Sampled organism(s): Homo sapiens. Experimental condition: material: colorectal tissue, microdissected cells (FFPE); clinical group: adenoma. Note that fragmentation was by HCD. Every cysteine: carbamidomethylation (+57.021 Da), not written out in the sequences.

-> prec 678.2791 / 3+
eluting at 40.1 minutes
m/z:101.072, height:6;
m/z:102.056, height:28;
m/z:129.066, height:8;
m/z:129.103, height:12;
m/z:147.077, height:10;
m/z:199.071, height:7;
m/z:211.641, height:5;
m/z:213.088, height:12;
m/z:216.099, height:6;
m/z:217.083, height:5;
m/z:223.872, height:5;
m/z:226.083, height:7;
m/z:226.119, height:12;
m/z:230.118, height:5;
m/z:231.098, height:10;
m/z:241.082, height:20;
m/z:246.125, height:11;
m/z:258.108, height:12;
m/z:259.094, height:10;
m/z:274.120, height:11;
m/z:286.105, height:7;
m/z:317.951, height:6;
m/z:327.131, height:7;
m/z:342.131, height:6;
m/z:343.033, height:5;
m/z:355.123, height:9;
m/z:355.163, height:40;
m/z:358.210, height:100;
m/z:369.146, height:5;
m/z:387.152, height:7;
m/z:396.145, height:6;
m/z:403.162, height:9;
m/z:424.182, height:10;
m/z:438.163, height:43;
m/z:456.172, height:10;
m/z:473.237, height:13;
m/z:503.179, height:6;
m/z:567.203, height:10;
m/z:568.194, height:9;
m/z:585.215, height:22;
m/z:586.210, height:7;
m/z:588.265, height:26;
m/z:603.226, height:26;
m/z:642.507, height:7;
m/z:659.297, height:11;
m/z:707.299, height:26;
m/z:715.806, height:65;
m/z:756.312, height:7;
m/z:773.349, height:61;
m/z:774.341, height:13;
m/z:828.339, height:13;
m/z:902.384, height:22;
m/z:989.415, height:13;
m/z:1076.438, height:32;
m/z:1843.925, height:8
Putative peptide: EENTEPGAESSENADDPNK, confident, 99%
Formula: C79H121N23O40
Mass error: +0.7 ppm
Matched intensity: 76%
Bond coverage: 11 of 18
Protein's organism: Homo sapiens
Peak identities: 358.21 y3, 473.24 y4, 588.27 y5, 659.30 y6, 773.35 y7, 902.38 y8, 989.42 y9, 1076.44 y10, 715.81 y14 2+, 259.09 b2, 603.23 b5, 828.34 b8, 129.10 y1-H2O, 756.31 y7-NH3, 707.30 y14-NH3 2+, 241.08 b2-H2O, 355.12 b3-H2O, 456.17 b4-H2O, 585.22 b5-H2O, 586.21 b5-NH3, 102.06 a1, 231.10 a2, 101.07 int. GA-CO, 129.07 int. GA, 199.07 int. ES-H2O, 213.09 int. DP, 216.10 int. NT, 217.08 int. ES, 226.12 int. PGA, 258.11 int. GAE, 327.13 int. DPN, 355.16 int. EPGA